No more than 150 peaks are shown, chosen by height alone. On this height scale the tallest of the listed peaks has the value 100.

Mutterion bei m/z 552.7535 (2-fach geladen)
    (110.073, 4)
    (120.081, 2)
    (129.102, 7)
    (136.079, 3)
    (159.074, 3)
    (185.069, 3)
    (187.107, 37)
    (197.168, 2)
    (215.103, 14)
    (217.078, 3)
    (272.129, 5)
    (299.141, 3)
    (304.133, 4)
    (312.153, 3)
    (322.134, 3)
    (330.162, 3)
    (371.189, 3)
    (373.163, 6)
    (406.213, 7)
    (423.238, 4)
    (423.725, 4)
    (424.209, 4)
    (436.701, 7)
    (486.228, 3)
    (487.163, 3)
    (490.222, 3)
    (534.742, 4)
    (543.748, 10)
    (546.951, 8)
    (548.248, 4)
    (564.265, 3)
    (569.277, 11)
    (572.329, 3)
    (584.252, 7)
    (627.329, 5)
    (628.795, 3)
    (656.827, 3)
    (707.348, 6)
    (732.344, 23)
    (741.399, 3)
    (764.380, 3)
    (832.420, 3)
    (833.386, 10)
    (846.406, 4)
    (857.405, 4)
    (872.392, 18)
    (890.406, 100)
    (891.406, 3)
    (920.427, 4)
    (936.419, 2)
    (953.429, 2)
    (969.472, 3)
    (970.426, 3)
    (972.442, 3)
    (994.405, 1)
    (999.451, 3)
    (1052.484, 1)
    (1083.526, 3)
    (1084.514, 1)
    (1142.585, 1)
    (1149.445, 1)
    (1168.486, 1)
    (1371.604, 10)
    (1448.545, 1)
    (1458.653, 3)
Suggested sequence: DVGTYYC(+57.02)VK
Confidence: 99%
Modifications: carbamidomethylation on C7 | Calculated mass: 1103.4957 Da | Precursor error: -3.0 ppm | Neutral mass: 1103.492 Da | Order not shown by the fragments: D1-V2, C7-K9
Fragment annotation:
129.10 → y1-18
136.08 → imm(Y)
187.11 → a2
215.10 → b2
272.13 → b3
406.21 → y3
436.70 → y7-18^2
487.16 → int YYC(+57.02)
543.75 → p-18^2
569.28 → y4
732.34 → y5
833.39 → y6
872.39 → y7-18
890.41 → y7
891.41 → y7 iso1
972.44 → y8-17

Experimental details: Sample from Sus scrofa domesticus. The sample: material: spermatozoa. Proteolytic enzyme: trypsin. Mass spectrometer: TripleTOF 5600.